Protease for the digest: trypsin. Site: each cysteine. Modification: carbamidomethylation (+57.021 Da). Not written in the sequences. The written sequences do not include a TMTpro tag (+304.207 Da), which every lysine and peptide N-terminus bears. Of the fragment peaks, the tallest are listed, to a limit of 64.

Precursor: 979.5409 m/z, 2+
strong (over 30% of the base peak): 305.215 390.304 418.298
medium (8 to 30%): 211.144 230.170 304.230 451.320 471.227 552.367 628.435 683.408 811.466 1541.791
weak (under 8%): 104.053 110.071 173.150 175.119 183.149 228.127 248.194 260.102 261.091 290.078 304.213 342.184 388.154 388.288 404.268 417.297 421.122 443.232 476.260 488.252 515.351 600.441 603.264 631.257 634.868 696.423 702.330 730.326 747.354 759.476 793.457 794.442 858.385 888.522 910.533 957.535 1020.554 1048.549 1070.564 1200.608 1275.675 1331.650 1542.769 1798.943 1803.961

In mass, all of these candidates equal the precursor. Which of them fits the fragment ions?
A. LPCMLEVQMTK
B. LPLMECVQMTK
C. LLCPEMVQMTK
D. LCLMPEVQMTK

Answer: B

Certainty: 0.99
Peak annotations: Imm-M at 104.053 | internal PL-CO at 183.149 | internal PL at 211.144 | internal ME at 261.091 | tag ion at 305.215 | internal PLM at 342.184 | a1 at 390.304 | b1 at 418.298 | internal MEC at 421.122 | y1 at 451.320 | internal PLME at 471.227 | b2 at 515.351 | y2 at 552.367 | a3 at 600.441 | b3 at 628.435 | internal PLMEC at 631.257 | y3 at 683.408 | internal PLMECV at 730.326 | b4 at 759.476 | y4-H2O at 793.457 | y4-NH3 at 794.442 | y4 at 811.466 | b5 at 888.522 | y5 at 910.533 | a6 at 1020.554 | b6 at 1048.549 | y6 at 1070.564 | b8 at 1275.675